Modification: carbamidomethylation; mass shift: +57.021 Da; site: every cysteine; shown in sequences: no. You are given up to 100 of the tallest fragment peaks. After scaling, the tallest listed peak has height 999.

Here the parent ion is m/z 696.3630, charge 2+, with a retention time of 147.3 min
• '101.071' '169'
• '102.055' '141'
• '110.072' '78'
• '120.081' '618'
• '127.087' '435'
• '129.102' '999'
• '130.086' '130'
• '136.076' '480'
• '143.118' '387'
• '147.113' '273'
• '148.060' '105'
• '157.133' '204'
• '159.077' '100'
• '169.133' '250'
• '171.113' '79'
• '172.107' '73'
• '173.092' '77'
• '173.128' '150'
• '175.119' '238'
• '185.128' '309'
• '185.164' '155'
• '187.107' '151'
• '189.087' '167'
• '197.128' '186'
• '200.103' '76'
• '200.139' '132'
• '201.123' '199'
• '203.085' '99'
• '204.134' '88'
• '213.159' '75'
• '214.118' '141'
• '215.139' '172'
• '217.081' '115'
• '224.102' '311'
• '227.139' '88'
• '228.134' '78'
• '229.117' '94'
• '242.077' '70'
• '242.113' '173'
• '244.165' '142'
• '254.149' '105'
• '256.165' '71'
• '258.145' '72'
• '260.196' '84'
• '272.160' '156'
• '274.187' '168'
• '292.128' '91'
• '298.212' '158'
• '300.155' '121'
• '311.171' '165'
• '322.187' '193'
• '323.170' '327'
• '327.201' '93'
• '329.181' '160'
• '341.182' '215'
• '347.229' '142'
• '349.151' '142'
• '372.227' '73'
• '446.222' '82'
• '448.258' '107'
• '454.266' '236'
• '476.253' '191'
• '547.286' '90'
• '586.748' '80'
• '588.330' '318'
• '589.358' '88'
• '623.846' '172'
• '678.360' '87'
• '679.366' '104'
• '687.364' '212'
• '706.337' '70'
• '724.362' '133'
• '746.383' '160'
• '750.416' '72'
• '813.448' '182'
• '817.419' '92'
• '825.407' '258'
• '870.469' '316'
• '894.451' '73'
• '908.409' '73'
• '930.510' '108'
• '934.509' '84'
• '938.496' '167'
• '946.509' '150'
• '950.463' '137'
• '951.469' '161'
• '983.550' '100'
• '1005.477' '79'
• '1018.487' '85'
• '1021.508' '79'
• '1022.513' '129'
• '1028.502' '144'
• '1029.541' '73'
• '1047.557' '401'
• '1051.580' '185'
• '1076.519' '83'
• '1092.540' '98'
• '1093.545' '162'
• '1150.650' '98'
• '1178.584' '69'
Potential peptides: no confident match
Observed mass: 1390.711 Da

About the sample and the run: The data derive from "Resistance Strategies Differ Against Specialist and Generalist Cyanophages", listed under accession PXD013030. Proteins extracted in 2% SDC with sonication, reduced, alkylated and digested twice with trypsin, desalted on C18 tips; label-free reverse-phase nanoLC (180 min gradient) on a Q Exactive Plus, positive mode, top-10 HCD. Protease used: trypsin. Peptide fragmentation: HCD.